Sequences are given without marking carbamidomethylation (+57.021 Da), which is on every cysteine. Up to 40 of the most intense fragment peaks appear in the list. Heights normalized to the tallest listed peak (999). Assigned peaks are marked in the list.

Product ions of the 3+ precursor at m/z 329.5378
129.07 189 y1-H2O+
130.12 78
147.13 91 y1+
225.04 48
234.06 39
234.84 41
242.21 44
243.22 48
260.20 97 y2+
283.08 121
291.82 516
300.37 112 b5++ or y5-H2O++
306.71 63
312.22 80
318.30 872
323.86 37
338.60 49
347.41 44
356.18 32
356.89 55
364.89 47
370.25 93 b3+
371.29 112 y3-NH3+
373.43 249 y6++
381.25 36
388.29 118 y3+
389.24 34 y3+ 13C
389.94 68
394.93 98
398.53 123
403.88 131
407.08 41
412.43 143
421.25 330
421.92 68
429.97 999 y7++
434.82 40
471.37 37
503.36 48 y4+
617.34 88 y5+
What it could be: {"KIKNDQLK": "very strong, 99%"}
Elemental formula: C43H79N13O13 | Precursor error: -0.5 ppm | Share of listed intensity explained: 40% | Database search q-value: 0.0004 | Stretches of unproven order: none

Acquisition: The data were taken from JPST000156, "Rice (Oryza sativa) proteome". The sample originates from Oryza sativa. The sample: material: undifferentiated cultured cells; extract: tryptic digest. Proteolytic enzyme: trypsin. The mass spectrometer was LTQ Orbitrap. The fragment scans are low resolution (about ±0.5 m/z).